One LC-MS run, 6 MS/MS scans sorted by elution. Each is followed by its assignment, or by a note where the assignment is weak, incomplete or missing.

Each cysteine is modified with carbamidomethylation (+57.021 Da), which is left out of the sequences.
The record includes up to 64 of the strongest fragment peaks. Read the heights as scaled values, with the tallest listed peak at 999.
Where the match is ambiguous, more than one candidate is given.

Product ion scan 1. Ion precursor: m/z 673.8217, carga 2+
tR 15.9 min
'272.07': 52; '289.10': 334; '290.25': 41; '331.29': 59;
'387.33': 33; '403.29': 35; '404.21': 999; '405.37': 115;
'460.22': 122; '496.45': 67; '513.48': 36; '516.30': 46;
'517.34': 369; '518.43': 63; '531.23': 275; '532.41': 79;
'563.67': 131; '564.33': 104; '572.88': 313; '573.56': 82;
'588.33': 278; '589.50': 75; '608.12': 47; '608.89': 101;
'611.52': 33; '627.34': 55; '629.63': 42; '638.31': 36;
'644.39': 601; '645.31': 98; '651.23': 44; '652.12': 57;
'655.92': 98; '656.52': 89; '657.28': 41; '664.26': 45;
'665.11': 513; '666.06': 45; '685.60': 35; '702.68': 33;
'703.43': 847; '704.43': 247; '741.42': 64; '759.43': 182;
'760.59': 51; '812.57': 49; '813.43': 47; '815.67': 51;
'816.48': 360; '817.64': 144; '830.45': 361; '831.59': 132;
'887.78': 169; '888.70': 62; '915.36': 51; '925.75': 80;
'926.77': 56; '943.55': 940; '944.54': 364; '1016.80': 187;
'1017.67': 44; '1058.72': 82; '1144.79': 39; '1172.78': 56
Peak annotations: 289.10 y2, 404.21 y3, 517.34 y4, 588.33 y5, 703.43 y6, 816.48 y7, 572.88 y10^2, 331.29 b3, 460.22 b4, 531.23 b5, 644.39 b6, 759.43 b7, 830.45 b8, 943.55 b9, 627.34 b6-NH3, 741.42 b7-H2O, 812.57 b8-H2O, 665.11 precursor-H2O^2, 405.37 y3+i, 518.43 y4+i, 532.41 b5+i, 589.50 y5+i, 645.31 b6+i, 704.43 y6+i, 760.59 b7+i, 817.64 y7+i, 831.59 b8+i, 944.54 b9+i
Candidate: AMQEAIDAIN[+0.9840]NR
Conf.: 0.70
Other candidates: AMQEAIDAINN[+0.9840]R (0.25)
The fragments leave the site open.

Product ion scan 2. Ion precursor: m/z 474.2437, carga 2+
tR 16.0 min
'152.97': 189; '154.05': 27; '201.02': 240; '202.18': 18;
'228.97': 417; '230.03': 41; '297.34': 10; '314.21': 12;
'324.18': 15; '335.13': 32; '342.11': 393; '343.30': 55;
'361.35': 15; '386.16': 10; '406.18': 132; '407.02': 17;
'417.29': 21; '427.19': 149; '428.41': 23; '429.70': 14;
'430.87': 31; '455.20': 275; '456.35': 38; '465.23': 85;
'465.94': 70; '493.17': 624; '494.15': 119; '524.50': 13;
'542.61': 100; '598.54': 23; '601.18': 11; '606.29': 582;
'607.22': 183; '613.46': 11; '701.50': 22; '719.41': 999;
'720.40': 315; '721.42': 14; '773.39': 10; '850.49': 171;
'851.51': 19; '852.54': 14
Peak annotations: 335.13 y2, 406.18 y3, 493.17 y4, 606.29 y5, 719.41 y6, 850.49 y7, 228.97 b2, 342.11 b3, 455.20 b4, 773.39 b7, 701.50 y6-H2O, 324.18 b3-H2O, 201.02 a2, 314.21 a3, 427.19 a4, 465.23 precursor-H2O^2, 407.02 y3+i, 456.35 b4+i, 494.15 y4+i, 607.22 y5+i, 720.40 y6+i, 851.51 y7+i
Candidate: PMLLSACR
Conf.: 0.99
Other candidates: none

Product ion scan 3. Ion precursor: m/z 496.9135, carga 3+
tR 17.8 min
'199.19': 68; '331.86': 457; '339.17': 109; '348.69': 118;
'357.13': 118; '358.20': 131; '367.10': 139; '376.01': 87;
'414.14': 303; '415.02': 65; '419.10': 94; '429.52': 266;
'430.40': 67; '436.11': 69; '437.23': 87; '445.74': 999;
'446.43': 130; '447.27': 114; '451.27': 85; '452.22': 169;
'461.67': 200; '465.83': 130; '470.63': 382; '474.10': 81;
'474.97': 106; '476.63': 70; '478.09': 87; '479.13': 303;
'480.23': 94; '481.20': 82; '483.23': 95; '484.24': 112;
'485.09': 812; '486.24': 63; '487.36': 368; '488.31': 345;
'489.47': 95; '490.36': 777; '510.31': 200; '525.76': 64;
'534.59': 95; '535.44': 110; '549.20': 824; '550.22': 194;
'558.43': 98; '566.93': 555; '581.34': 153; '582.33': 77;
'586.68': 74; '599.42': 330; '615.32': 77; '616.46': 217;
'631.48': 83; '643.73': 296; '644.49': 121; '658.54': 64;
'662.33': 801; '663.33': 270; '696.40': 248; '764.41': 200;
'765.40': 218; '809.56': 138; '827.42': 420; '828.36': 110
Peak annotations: 549.20 y5, 662.33 y6, 331.86 y6^2, 445.74 y8^2, 510.31 y9^2, 566.93 y10^2, 616.46 y11^2, 357.13 b3, 599.42 b5, 696.40 b6, 348.69 b6^2, 827.42 b7, 414.14 b7^2, 470.63 b8^2, 339.17 b3-H2O, 452.22 b4-H2O, 581.34 b5-H2O, 550.22 y5+i, 663.33 y6+i, 828.36 b7+i
Candidate: EQVLEPMLN[+0.9840]GTEK
Conf.: 0.95
Other candidates: none

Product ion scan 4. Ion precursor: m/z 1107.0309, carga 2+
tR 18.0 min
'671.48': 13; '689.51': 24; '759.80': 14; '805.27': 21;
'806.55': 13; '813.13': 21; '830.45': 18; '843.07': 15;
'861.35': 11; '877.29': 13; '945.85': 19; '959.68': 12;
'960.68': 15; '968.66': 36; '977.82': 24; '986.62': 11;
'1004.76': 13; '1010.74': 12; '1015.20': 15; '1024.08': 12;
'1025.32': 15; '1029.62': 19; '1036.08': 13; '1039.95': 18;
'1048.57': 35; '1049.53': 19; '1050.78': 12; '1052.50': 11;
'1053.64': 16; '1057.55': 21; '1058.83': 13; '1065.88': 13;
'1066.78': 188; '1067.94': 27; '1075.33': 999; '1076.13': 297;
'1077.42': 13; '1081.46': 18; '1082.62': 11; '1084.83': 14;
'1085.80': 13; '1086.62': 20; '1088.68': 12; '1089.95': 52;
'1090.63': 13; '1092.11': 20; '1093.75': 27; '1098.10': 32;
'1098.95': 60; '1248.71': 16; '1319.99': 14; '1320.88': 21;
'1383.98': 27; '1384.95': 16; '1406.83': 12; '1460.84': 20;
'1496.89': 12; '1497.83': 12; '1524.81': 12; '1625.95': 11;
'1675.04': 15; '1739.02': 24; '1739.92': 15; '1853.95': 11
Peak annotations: 689.51 y6, 1383.98 y11, 1739.02 b15, 977.82 b17^2, 968.66 b9-H2O, 1098.10 precursor-H2O^2, 1384.95 y11+i, 1739.92 b15+i
Candidate: IACVSPSDRDFM[+15.9949]ETLNTLK
Conf.: 0.70
Other candidates: none

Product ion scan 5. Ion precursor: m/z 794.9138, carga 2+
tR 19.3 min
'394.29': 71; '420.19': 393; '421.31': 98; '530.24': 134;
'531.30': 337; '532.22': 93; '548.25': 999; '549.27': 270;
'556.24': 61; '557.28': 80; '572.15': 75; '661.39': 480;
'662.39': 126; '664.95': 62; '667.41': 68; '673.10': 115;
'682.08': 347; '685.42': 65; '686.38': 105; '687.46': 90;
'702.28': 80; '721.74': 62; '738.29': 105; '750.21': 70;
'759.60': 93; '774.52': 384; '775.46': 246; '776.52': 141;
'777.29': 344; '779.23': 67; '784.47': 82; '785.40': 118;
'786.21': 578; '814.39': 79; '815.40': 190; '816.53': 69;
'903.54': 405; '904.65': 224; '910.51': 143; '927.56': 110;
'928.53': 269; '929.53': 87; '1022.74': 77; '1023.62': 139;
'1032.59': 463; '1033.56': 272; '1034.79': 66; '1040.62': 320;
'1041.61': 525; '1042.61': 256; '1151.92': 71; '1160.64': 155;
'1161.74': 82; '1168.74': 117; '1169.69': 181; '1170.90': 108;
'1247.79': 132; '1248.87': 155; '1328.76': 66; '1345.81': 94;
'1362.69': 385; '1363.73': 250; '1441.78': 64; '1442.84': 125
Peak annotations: 420.19 y3, 548.25 y4, 661.39 y5, 774.52 y6, 903.54 y7, 1032.59 y8, 1160.64 y9, 1247.79 y10, 1362.69 y11, 682.08 y11^2, 557.28 b5, 686.38 b6, 815.40 b7, 928.53 b8, 1041.61 b9, 1169.69 b10, 1442.84 b12, 530.24 y4-H2O, 531.30 y4-NH3, 910.51 b8-H2O, 1023.62 b9-H2O, 786.21 precursor-H2O^2, 421.31 y3+i, 532.22 y4-NH3+i, 549.27 y4+i, 662.39 y5+i, 775.46 y6+i, 816.53 b7+i, 904.65 y7+i, 929.53 b8+i, 1033.56 y8+i, 1042.61 b9+i, 1161.74 y9+i, 1363.73 y11+i
Candidate: LIN[+0.9840]SQEELIQCLK
Conf.: 0.80
Other candidates: LINSQ[+0.9840]EELIQCLK (0.15)
The fragments leave the site open.

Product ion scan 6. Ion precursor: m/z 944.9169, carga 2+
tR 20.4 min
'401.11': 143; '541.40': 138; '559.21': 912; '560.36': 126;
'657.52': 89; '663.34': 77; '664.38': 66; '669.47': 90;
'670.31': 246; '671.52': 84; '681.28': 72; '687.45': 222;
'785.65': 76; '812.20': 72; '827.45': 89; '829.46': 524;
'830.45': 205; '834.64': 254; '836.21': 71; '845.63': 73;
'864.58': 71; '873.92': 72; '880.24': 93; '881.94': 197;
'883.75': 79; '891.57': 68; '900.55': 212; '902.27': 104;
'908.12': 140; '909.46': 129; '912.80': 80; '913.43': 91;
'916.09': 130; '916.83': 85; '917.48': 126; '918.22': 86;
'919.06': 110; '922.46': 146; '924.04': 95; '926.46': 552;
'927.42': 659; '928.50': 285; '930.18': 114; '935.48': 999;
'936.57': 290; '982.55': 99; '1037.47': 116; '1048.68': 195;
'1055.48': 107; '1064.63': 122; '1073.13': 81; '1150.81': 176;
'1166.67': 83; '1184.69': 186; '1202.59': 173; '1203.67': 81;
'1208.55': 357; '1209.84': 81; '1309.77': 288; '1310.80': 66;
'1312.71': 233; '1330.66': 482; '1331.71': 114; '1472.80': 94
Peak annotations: 687.45 y6, 834.64 y7, 935.48 y8, 1048.68 y9, 1208.55 y10, 1309.77 y11, 1472.80 y12, 681.28 b6, 1055.48 b9, 1202.59 b10, 1330.66 b11, 541.40 y5-H2O, 669.47 y6-H2O, 785.65 y13-H2O^2, 663.34 b6-H2O, 1037.47 b9-H2O, 1312.71 b11-H2O, 926.46 a8, 936.57 y8+i, 1203.67 b10+i, 1310.80 y11+i, 1331.71 b11+i
Candidate: DGEDYTCITFQPDLSK
Conf.: 0.99
Other candidates: none

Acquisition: The sample is from Mus musculus. Sample conditions: material: brain cortex; time: embryonic day 18. Peptides were produced with trypsin as the protease. Acquired on Orbitrap Exploris 480 with CID. Fragment tolerance: 0.5 m/z.